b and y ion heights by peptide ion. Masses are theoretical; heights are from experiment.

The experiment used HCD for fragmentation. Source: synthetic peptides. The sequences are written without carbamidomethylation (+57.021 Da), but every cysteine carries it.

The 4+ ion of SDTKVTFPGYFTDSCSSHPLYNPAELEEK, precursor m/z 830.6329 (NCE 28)
147.113 23 y1
203.066 12 b2
276.155 26 y2
304.114 7 b3
405.198 10 y3
518.282 33 y4
531.277 27 b5
632.325 23 b6
647.325 22 y5
651.832 13 y11(2+)
718.362 9 y6
720.362 16 y12(2+)
779.393 74 b7
807.394 17 y14(2+)
815.415 60 y7
847.713 19 y22(3+)
876.446 11 b8
887.409 20 y15(2+)
929.457 34 y8
930.925 44 y16(2+)
933.468 100 b9
988.439 66 y17(2+)
1038.963 97 y18(2+)
1092.521 30 y9
1096.531 50 b10
1112.497 53 y19(2+)
1194.028 7 y20(2+)
1205.605 11 y10
1243.599 10 b11
1302.658 95 y11

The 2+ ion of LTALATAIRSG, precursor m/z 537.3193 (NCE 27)
163.071 2 y2
215.139 42 b2
286.176 36 b3
302.674 1 y6(2+)
319.172 13 y3
338.193 1 y7(2+)
394.735 2 y8(2+)
399.260 16 b4
430.253 3 y9(2+)
432.257 21 y4
456.287 4 b9(2+)
470.297 10 b5
480.777 2 y10(2+)
499.803 1 b10(2+)
503.294 28 y5
571.345 2 b6
604.341 78 y6
642.382 2 b7
675.378 100 y7
755.466 1 b8
788.462 32 y8
859.500 54 y9
911.567 1 b9
960.547 10 y10

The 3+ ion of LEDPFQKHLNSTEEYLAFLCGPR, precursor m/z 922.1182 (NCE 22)
329.193 10 y3
489.224 21 y4
602.308 16 y5
705.854 12 b12(2+)
749.376 48 y6
770.376 45 b13(2+)
820.413 60 y7
834.897 39 b14(2+)
858.436 15 b7
885.430 35 y15(2+)
916.429 100 b15(2+)
933.497 19 y8
953.959 11 y16(2+)
972.971 72 b16(2+)
1008.489 54 b17(2+)
1082.023 21 b18(2+)
1082.036 21 y18(2+)
1096.561 18 y9
1138.565 29 b19(2+)
1218.581 14 b20(2+)
1225.603 17 y10
1261.610 13 y21(2+)

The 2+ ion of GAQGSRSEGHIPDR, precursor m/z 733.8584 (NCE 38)
175.119 100 y1
387.199 61 y3
484.221 10 b10(2+)
694.363 20 y6
773.354 10 b8
967.434 26 b10
1080.518 25 b11
1292.598 39 b13

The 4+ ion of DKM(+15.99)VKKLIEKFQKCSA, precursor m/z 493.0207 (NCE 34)
177.087 61 y2
244.129 84 b2
337.118 36 y3
370.673 21 y6(2+)
373.715 34 b6(2+)
391.165 26 b3
410.581 20 b10(3+)
430.257 27 b7(2+)
434.721 25 y7(2+)
451.252 35 y11(3+)
459.604 12 b11(3+)
465.213 62 y4
486.799 11 b8(2+)
490.233 59 b4
493.950 10 y12(3+)
499.242 38 y8(2+)
526.973 16 y13(3+)
544.988 13 b13(3+)
551.320 34 b9(2+)
555.784 85 y9(2+)
575.984 68 y14(3+)
593.271 20 y5
598.332 24 b14(3+)
612.326 100 y10(2+)
615.368 20 b10(2+)
618.328 24 b5
627.343 21 b15(3+)
676.374 44 y11(2+)
740.340 25 y6
868.435 14 y7
997.477 11 y8

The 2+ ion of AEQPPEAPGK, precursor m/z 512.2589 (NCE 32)
147.113 6 y1
201.087 25 b2
204.134 2 y2
299.663 8 y6(2+)
301.187 17 y3
329.146 17 b3
348.190 12 y7(2+)
372.224 6 y4
426.198 3 b4
476.740 2 y9(2+)
598.320 16 y6
695.372 100 y7
823.431 3 y8

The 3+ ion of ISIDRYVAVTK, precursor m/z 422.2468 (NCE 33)
147.113 28 y1
201.123 13 b2
248.160 35 y2
347.229 5 y3
418.266 5 y4
418.753 8 y7(2+)
476.267 7 y8(2+)
532.809 23 y9(2+)
576.325 100 y10(2+)
918.504 4 b8
951.526 1 y8

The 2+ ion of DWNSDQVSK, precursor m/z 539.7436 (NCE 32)
147.113 8 y1
234.145 30 y2
302.114 47 b2
333.213 15 y3
389.190 1 y7(2+)
416.156 5 b3
461.272 12 y4
482.230 1 y8(2+)
503.188 2 b4
576.299 13 y5
618.215 1 b5
663.331 40 y6
746.274 1 b6
777.374 100 y7
845.342 1 b7
932.374 1 b8
963.453 1 y8

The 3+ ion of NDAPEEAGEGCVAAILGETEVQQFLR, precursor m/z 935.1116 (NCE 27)
175.119 31 y1
230.077 10 b2
301.114 12 b3
435.271 10 y3
563.330 28 y4
660.351 11 y11(2+)
691.389 26 y5
727.289 8 b7
790.457 29 y6
913.353 9 b9
917.480 7 y16(2+)
919.500 28 y7
1020.547 30 y8
1149.590 11 y9
1206.611 100 y10
1252.110 10 y23(2+)
1319.695 23 y11
1371.548 31 b14

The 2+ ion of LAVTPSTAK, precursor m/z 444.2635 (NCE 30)
147.113 28 y1
185.128 74 b2
252.145 12 y5(2+)
284.197 9 b3
319.198 8 y3
406.230 4 y4
503.282 100 y5
604.330 75 y6
703.398 95 y7
774.436 51 y8

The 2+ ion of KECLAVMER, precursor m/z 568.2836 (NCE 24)
175.119 21 y1
258.145 6 b2
435.202 8 y3
534.270 23 y4
605.308 31 y5
701.365 7 b6
718.392 25 y6
878.422 76 y7
961.448 18 b8
1007.465 100 y8

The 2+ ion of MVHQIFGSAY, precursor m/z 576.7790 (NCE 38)
182.081 100 y1
253.118 22 y2
368.175 51 b3
407.207 1 b7(2+)
496.234 72 b4
609.318 40 b5
756.386 9 b6
813.408 7 b7
900.440 5 b8